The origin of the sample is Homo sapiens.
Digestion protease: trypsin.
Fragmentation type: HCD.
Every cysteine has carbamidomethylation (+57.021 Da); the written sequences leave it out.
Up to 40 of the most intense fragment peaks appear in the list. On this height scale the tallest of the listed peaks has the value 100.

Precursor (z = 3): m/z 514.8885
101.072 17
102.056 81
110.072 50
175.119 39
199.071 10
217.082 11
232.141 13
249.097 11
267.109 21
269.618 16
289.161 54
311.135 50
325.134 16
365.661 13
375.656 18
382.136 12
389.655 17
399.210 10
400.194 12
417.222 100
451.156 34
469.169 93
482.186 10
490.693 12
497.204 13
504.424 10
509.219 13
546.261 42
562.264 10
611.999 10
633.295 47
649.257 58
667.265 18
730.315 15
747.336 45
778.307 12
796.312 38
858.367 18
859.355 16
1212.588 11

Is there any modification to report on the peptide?
No, none.

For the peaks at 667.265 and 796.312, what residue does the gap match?
The interval measures 129.047 and matches glutamate (E), residue mass 129.043.

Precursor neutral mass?
M = (m/z − 1.00728) × 3 = 1541.644 Da.

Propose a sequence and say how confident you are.
HEDSPTENSEQGGR [99%]

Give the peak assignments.
imm Q	101.072
imm E	102.056
imm H	110.072
y1	175.119
int(SE-H2O)	199.071
int(SE)	217.082
y2	232.141
b2-H2O	249.097
b2	267.109
y3	289.161
b6-H2O^2	325.134
y7-NH3^2	365.661
b3	382.136
b7-H2O^2	389.655
y4-H2O	399.210
y4-NH3	400.194
y4	417.222
b4-H2O	451.156
b4	469.169
y5	546.261
y6	633.295
b6-H2O	649.257
b6	667.265
y7-NH3	730.315
y7	747.336
b7-H2O	778.307
b7	796.312
y8-H2O	858.367
y8-NH3	859.355

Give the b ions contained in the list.
b2, b3, b4, b6 and b7.

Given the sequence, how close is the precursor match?
That is an error of +6.1 ppm, since the calculated m/z is 514.8854.